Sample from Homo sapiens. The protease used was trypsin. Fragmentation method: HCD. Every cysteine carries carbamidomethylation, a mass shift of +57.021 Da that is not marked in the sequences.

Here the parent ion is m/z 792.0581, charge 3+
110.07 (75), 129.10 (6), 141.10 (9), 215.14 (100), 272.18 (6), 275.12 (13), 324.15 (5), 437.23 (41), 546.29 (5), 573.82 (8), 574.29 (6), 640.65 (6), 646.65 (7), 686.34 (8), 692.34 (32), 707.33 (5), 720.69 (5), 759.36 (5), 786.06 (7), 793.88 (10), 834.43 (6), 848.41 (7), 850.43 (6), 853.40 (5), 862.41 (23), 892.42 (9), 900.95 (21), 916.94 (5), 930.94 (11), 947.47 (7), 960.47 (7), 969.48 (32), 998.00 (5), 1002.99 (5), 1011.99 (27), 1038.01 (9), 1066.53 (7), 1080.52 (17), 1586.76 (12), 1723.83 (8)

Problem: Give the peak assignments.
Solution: 215.14 y2 | 707.33 y6 | 573.82 y10^2 | 850.43 y14^2 | 900.95 y15^2 | 969.48 y16^2 | 646.65 y16^3 | 1038.01 y17^2 | 692.34 y17^3 | 437.23 b3 | 574.29 b4 | 834.43 b13^2 | 947.47 b15^2 | 1011.99 b16^2 | 1080.52 b17^2 | 960.47 y16-H2O^2 | 1002.99 b16-H2O^2 | 272.18 a2 | 546.29 a4 | 786.06 parent-H2O^3 | 275.12 int. HH | 324.15 int. WH | 110.07 immonium H

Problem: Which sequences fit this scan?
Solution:
  IWHHTFYNELRVAPEEHPV (prob. 99%)